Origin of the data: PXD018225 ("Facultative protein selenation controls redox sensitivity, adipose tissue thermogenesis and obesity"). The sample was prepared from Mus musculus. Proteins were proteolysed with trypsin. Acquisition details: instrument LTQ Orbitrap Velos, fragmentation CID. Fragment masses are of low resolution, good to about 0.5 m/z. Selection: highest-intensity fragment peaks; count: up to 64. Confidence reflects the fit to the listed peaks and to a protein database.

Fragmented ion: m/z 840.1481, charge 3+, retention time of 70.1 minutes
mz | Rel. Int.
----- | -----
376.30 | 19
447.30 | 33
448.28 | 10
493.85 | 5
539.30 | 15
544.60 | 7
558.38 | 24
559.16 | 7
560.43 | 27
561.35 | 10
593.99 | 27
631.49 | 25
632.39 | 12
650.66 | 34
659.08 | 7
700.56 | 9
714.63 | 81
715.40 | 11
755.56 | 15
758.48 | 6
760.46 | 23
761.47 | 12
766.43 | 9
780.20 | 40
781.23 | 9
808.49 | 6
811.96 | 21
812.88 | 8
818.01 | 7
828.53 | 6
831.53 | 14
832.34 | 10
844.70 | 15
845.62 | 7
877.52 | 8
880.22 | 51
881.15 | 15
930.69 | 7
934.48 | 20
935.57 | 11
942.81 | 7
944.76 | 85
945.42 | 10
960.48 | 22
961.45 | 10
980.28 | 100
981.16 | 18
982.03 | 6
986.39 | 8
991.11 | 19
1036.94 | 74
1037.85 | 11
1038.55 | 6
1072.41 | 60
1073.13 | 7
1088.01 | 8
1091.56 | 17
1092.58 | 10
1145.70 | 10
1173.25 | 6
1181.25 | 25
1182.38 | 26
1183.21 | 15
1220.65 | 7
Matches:
#1 [TMT6plex]-DVNK[TMT6plex]AEALQMEAEALAK[TMT6plex]	99%
Calculated monoisotopic mass: 2517.4081 Da | Share of listed intensity explained: 68% | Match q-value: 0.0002 | Source protein: Phosphatidylinositol 4-phosphate 3-kinase C2 domain-containing subunit alpha (Pik3c2a, Q61194) | Protein's organism: Mus musculus | Order not fixed by the main ion series: D1-V2, N3-A5, E6-A7
Labelled peaks: y1+ 376.30, y2+ 447.30, y2+ isotope 448.28, b5++ 493.85, b3+ or b6++ 558.38, y3+ 560.43, y3+ isotope 561.35, b7++ 593.99, y4+ 631.49, y4+ isotope 632.39, b8++ 650.66, b9++ 714.63, y5+ 760.46, y5+ isotope 761.47, b10++ 780.20, y6+ 831.53, b11++ 844.70, b12++ 880.22, b13++ 944.76, y7+ 960.48, y7+ isotope 961.45, b14++ 980.28, b15++ 1036.94, y15++ 1038.55, b16++ 1072.41, y8+ 1091.56, y8+ isotope 1092.58